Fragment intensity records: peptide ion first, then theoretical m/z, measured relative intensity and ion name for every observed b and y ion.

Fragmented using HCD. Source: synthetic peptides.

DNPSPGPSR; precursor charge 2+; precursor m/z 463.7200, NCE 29
175.119	11	y1
230.077	24	b2
257.143	31	y5²⁺
300.659	3	y6²⁺
327.130	4	b3
349.185	57	y7²⁺
359.204	2	y3
406.206	1	y8²⁺
414.162	4	b4
416.225	6	y4
513.278	100	y5
600.310	21	y6
697.363	54	y7

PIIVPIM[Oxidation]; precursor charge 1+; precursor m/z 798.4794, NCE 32
166.053	21	y1
211.144	60	b2
279.137	10	y2
324.228	69	b3
376.190	100	y3
423.297	16	b4
475.258	16	y4
520.349	5	b5
633.433	1	b6

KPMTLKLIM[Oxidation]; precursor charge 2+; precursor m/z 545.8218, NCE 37
166.053	100	y1
226.155	14	b2
279.137	31	y2
357.195	7	b3
392.221	7	y3
406.757	9	b7²⁺
458.243	5	b4
463.299	3	b8²⁺
481.774	12	y8²⁺
520.316	26	y4
571.327	49	b5
633.400	14	y5
699.422	16	b6
734.448	33	y6
812.506	18	b7
865.489	23	y7
925.590	6	b8
962.541	25	y8

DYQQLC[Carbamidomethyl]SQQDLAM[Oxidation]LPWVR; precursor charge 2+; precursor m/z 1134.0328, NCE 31
175.119	17	y1
274.187	7	y2
279.098	9	b2
407.156	19	b3
460.267	6	y3
535.215	25	b4
557.319	100	y4
648.299	21	b5
670.404	25	y5
808.329	5	b6
817.439	13	y6
888.476	19	y7
895.361	2	b7
1001.560	8	y8
1023.420	2	b8
1116.587	11	y9
1151.479	2	b9
1244.646	10	y10
1266.505	1	b10
1372.704	4	y11
1459.736	8	y12
1619.767	6	y13
1732.851	2	y14

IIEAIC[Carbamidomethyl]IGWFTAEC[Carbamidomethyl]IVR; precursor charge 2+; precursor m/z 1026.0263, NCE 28
175.119	9	y1
227.175	25	b2
274.187	4	y2
356.218	22	b3
387.271	3	y3
427.255	60	b4
540.339	13	b5
547.302	11	y4
676.345	8	y5
700.370	21	b6
747.382	13	y6
813.454	3	b7
848.429	27	y7
870.475	4	b8
995.498	45	y8
1056.555	1	b9
1181.577	27	y9
1238.599	100	y10
1351.683	25	y11
1511.713	36	y12
1624.797	6	y13
1695.835	3	y14
1824.877	1	y15